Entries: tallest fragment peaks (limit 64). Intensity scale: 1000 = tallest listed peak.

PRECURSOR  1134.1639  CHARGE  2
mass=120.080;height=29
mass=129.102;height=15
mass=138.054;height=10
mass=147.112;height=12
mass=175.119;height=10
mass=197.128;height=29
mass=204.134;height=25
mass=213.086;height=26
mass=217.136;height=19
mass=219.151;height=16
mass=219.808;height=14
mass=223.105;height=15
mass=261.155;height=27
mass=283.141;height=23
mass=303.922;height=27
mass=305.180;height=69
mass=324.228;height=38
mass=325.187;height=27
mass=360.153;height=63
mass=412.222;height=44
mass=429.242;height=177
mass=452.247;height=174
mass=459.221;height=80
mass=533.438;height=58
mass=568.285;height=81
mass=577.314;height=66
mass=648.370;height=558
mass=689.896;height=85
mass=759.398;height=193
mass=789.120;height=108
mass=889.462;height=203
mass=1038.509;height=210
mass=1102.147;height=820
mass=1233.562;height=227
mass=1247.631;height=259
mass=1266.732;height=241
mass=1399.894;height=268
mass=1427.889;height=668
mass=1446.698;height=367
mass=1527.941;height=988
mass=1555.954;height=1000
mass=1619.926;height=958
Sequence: VM(ox)RPLELISPLLIQPVFTGK, probability 0.90
Mods: oxidation on M2 | Molecular formula: C106H179N25O27S | Calculated monoisotopic mass: 2266.3123 Da | Error: +0.4 ppm | Bonds covered: 5 of 19 | Source protein: Peroxisomal membrane protein 11C (PPAR00522_LOCUS6639, A0A7S0US10)
Annotation:
  147.112 y(1)
  204.134 y(2)
  305.180 y(3)
  452.247 y(4)
  648.370 y(6)
  1619.926 b(14)
  129.102 y(1)-H2O
  759.398 y(7)-NH3
  1427.889 b(13)-CH4SO
  1555.954 b(14)-CH4SO
  324.228 PLL internal
  325.187 QPV internal
  120.080 imm F

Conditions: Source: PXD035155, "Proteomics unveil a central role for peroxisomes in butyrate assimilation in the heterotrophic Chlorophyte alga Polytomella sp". The sample analysed here came from Polytomella sp. SAG 198.80. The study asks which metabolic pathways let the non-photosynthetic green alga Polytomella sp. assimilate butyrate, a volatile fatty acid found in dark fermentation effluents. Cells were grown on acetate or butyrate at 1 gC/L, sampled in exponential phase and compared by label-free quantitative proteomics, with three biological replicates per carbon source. Conditions of this sample: strain: SAG 198.80; material: cells; medium: HAP medium with acetate (1 gC/L); time: exponential growth phase. Proteins were digested with trypsin. Acquisition instrument: Q Exactive HF.